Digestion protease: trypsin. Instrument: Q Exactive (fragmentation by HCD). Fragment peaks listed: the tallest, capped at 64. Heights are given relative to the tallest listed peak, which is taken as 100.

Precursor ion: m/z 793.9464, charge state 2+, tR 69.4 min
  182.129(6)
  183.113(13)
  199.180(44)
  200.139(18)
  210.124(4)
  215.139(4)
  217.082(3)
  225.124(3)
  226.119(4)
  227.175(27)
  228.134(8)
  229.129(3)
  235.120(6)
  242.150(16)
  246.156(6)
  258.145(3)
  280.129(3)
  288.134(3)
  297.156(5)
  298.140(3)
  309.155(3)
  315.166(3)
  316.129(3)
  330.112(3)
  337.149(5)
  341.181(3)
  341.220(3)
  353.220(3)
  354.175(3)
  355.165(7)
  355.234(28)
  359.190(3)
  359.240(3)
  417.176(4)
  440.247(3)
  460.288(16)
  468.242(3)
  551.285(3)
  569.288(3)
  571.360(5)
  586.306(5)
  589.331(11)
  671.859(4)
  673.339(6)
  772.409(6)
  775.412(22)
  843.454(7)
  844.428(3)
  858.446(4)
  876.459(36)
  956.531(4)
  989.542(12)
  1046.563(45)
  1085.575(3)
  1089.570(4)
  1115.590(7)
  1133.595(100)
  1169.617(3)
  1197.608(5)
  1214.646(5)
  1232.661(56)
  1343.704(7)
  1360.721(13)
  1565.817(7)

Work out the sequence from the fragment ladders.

For precursor m/z 793.9464 and charge 2+: neutral mass 1585.878 Da.

y series, C-terminal residue first, counted from water plus a proton (19.018):
y2 246.156: +227.138 = possibly A + R, or L/I + N, or Q + V
y3 359.240: +113.084 = L/I
y4 460.288: +101.048 = T
y5 589.331: +129.043 = E
y6 775.412: +186.081 = W
y7 876.459: +101.047 = T
y8 989.542: +113.083 = L/I
y9 1046.563: +57.021 = G
y10 1133.595: +87.032 = S
y11 1232.661: +99.066 = V
y12 1360.721: +128.060 = Q
The whole peptide (MH+) lies 226.16 above the last y ion, matching perhaps L/I + L/I

b ions read from the N-terminal end; the starting point is a proton (1.007):
b2 227.175: +226.168 = perhaps L/I + L/I
b3 355.234: +128.059 = Q

Putting the steps together: [226.168]QVSGLTWETL[227.138]. This is not a full sequence. Mass does not tell L from I, so L stands for either.

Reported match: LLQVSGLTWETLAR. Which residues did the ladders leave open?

LL accounts for the 226.168 gap (calc. 226.168).
AR accounts for the 227.138 gap (calc. 227.138).
Calculated mass 1585.883 Da; observed 1585.878 Da.

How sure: 0.99
Annotated peaks:
199.180: a_2
200.139: int QV-CO
215.139: int LT
227.175: b_2
228.134: int QV
229.129: y_2-NH3
242.150: int LQ
246.156: y_2
258.145: int SGL
288.134: int TW
297.156: int QVS-H2O
315.166: int QVS
316.129: int WE
341.220: int LQV
355.234: b_3
359.190: int SGLT
359.240: y_3
417.176: int TWE
460.288: y_4
589.331: y_5
671.859: y_12-H2O++
775.412: y_6
858.446: y_7-H2O
876.459: y_7
989.542: y_8
1046.563: y_9
1115.590: y_10-H2O
1133.595: y_10
1214.646: y_11-H2O
1232.661: y_11
1343.704: y_12-NH3
1360.721: y_12